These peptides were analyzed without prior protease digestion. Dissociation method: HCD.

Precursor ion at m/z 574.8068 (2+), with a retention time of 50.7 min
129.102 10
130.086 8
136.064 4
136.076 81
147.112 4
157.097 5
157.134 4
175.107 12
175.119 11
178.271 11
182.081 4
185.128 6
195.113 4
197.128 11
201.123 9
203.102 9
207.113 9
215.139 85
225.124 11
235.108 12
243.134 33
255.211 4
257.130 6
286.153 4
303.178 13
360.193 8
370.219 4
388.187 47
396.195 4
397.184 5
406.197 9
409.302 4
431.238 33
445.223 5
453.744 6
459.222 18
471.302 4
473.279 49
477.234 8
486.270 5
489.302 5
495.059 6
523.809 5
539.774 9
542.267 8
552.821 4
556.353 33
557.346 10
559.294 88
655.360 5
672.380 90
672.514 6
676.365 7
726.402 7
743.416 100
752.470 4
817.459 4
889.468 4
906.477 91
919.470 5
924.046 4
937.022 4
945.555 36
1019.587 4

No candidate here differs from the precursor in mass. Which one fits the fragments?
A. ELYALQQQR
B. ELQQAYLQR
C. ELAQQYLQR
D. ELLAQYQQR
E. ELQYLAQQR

Answer: A
Matched b and y ions: 11 for A, 5 for B, 5 for C, 6 for D and 6 for E.

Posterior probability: 99%
Peaks accounted for:
175.12,y1
303.18,y2
431.24,y3
559.29,y4
672.38,y5
743.42,y6
906.48,y7
453.74,y7^2+
243.13,b2
406.20,b3
477.23,b4
286.15,y2-NH3
542.27,y4-NH3
225.12,b2-H2O
388.19,b3-H2O
459.22,b4-H2O
215.14,a2
157.13,int. AL-CO
185.13,int. AL
207.11,int. YA-CO
235.11,int. YA
136.08,imm Y